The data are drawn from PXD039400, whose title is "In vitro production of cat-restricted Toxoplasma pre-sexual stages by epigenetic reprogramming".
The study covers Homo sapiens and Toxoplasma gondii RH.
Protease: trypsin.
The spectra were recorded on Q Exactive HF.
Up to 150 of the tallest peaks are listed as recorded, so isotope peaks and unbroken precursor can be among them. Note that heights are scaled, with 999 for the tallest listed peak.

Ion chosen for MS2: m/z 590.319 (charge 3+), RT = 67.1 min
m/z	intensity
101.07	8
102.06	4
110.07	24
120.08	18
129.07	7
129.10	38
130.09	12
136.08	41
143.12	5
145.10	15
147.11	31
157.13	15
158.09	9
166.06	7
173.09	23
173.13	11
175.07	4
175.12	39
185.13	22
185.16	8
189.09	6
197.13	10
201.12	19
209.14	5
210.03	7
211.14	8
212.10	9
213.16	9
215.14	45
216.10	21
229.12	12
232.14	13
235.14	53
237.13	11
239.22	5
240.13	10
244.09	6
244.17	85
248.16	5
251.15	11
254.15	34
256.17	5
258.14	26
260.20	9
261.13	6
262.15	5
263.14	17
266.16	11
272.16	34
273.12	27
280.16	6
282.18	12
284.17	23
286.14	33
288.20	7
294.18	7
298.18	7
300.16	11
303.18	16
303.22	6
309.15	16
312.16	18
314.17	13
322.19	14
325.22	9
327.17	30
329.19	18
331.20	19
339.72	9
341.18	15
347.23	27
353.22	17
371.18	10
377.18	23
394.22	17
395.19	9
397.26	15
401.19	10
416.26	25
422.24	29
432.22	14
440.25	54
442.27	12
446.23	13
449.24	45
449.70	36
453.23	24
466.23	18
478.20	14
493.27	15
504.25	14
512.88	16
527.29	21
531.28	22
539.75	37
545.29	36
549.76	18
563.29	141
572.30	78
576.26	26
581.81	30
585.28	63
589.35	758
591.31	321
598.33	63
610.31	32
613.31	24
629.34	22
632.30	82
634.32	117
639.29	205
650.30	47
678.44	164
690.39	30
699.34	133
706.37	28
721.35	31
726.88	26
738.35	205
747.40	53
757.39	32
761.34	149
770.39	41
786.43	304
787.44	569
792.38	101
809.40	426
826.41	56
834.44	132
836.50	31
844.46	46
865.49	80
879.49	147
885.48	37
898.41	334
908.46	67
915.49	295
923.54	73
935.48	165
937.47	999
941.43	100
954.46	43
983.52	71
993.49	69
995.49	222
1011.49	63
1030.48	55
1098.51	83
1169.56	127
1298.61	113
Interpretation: TAVLSSASESSAPLAIHK (confidence 0.90)
PTMs: none
Formula: C76H129N21O27
Calculated mass: 1767.9367 Da
Share of listed intensity explained: 8%
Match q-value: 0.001
From protein: Uncharacterized protein (TGRH88_049830, A0A7J6JYP0)
Residues: 718-735
Taxon: Toxoplasma gondii
Peak identities: {"678.44": "y6", "834.44": "y17++", "244.17": "a3", "923.54": "y9", "129.10": "y1-H2O", "254.15": "b3-H2O", "272.16": "b3", "836.50": "y8", "147.11": "y1", "110.07": "H immonium", "284.17": "y2", "173.09": "b2", "397.26": "y3", "145.10": "a2", "130.09": "y1-NH3", "266.16": "y2-H2O", "339.72": "y6++", "102.06": "E immonium"}
Probable co-eluting peptide: LASVAVGC(cam)FQK, 2+, precursor 590.32. Ions: b2 185.13, y3 422.24, y5 639.29, y7 809.40, y8 908.46, y9 995.49